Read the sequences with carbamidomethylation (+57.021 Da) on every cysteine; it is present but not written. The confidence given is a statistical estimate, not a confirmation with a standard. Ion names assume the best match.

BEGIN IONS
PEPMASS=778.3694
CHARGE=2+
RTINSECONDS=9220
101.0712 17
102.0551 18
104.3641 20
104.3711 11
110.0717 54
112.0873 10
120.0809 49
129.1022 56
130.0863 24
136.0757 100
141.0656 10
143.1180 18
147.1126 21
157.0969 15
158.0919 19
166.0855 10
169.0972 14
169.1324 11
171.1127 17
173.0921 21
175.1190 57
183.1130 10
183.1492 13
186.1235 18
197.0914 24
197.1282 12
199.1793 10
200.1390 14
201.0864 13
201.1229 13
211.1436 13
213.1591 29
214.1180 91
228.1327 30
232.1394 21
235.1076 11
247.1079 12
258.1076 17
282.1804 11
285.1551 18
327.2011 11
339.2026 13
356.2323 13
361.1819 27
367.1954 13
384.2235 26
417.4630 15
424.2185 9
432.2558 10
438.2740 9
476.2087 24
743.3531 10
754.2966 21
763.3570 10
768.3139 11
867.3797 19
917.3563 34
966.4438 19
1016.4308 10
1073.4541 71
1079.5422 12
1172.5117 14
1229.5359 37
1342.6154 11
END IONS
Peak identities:
175.1190 y1
232.1394 y2
361.1819 y3
476.2087 y4
754.2966 y6
917.3563 y7
1016.4308 y8
1073.4541 y9
1172.5117 y10
1229.5359 y11
1342.6154 y12
214.1180 b2
327.2011 b3
384.2235 b4
158.0919 y1-NH3
197.0914 b2-NH3
367.1954 b4-NH3
186.1235 a2
129.1022 internal GV-CO
143.1180 internal LG-CO
157.0969 internal GV
171.1127 internal LG
200.1390 internal NL-CO
228.1327 internal NL
285.1551 internal NLG
102.0551 imm(E)
112.0873 imm(R-NH3)
136.0757 imm(Y)
Suggested sequence: VNLGVGVYYDDEGR
Estimated confidence: very strong, 99%
Modified residues: none
Calculated monoisotopic mass: 1554.7314 Da
Precursor mass error: -4.6 ppm
Taxon: Bordetella bronchiseptica
Measured neutral mass: 1554.724 Da

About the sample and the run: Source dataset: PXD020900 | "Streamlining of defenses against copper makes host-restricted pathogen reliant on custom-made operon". Material from Bordetella bronchiseptica was analysed. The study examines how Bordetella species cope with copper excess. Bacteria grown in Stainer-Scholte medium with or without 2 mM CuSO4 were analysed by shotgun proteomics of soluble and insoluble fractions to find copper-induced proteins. The sample: material: cells; medium: Stainer-Scholte medium. Proteins were subjected to digestion with trypsin. The instrument in this experiment was Q Exactive.